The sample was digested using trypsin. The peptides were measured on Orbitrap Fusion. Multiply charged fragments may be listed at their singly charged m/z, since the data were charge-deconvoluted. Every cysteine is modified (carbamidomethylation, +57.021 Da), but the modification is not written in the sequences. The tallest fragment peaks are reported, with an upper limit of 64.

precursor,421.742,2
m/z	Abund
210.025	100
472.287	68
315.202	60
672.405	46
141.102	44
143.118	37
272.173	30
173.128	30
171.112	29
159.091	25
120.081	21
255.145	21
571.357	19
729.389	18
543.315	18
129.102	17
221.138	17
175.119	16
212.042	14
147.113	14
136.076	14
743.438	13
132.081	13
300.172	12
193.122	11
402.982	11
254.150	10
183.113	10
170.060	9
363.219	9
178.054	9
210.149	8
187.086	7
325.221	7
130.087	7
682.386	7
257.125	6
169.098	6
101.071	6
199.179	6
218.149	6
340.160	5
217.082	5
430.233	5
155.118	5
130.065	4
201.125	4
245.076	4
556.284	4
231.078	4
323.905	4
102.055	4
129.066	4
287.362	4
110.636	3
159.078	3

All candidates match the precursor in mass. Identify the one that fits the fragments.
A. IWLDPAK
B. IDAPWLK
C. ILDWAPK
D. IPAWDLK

Answer: A, IWLDPAK.

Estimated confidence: 0.99
Fragment assignments: 129.10 is y1-H2O; 130.09 is y1-NH3; 147.11 is y1; 159.09 is immonium W; 201.13 is y2-NH3; 218.15 is y2; 272.17 is a2; 300.17 is b2; 315.20 is y3; 430.23 is y4; 543.32 is y5; 729.39 is y6